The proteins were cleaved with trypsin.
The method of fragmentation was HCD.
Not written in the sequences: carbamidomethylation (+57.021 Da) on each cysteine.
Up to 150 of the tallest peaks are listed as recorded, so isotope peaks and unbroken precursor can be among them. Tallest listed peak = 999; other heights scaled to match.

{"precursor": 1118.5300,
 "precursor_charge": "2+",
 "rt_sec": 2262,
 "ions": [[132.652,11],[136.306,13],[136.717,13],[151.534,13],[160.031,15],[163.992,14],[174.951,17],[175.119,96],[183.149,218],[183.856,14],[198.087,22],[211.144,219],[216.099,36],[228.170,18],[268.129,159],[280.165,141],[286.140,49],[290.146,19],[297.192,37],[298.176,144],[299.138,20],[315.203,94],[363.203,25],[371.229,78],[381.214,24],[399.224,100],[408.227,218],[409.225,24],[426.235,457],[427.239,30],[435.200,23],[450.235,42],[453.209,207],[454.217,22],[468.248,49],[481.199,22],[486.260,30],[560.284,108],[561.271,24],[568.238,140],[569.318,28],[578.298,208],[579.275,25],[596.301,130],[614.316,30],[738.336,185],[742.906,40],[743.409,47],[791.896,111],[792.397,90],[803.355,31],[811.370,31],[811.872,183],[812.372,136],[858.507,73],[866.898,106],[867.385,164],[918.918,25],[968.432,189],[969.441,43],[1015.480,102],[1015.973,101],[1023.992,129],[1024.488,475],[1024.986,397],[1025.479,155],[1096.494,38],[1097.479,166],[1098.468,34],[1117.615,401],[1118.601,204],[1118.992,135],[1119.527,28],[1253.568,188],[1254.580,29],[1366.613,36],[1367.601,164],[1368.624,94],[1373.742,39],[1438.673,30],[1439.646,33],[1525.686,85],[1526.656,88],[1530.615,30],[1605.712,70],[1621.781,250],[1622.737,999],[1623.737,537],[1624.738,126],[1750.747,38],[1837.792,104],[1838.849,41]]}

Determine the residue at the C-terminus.
R, that is, arginine.

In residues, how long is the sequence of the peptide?
The peptide is 21 residues long.

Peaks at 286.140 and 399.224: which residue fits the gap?
Taking the difference yields 113.084, in agreement with leucine or isoleucine (L/I), residue mass 113.084.

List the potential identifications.
STPLSQPSANGVQ[Deamidated]TEGLDYDR
Posterior probability: 98%

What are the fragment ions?
175.12 y1, 183.15 int(PL-CO), 198.09 int(SQ-H2O), 211.14 int(PL), 216.10 int(SQ), 268.13 b3-H2O, 280.17 int(PLS-H2O), 286.14 b3, 290.15 y2, 298.18 int(PLS), 371.23 a4, 381.21 b4-H2O, 399.22 b4, 426.24 int(PLSQ), 427.24 int(PLSQ) isotope, 435.20 y3-H2O, 453.21 y3, 454.22 y3 isotope, 468.25 b5-H2O, 486.26 b5, 568.24 y4, 596.30 b6-H2O, 614.32 b6, 738.34 y6, 803.36 y15-NH3^2+, 811.87 y15^2+, 812.37 y15^2+ isotope, 866.90 y16-H2O^2+, 867.39 y7, 968.43 y8, 969.44 y8 isotope, 1015.48 y19-H2O^2+, 1015.97 y19-H2O^2+ isotope, 1024.49 y19^2+, 1024.99 y19^2+ isotope, 1025.48 y19^2+ 2nd isotope, 1097.48 y9, 1253.57 y11, 1254.58 y11 isotope, 1367.60 y12, 1525.69 y14, 1605.71 y15-NH3, 1622.74 y15, 1623.74 y15 isotope, 1624.74 y15 2nd isotope

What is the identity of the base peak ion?
The peak at m/z 1622.737 is the ion y15, which here means the last 15 residues (PSANGVQTEGLDYDR), charge 1+.

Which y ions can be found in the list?
y1, y2, y3, y4, y6, y7, y8, y9, y11, y12, y14, y15 and y19.

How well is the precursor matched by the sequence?
A theoretical m/z of 1118.5218 puts the error at +7.3 ppm.

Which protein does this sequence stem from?
Protein enabled homolog (ENAH, Q8N8S7), residues 537 to 557.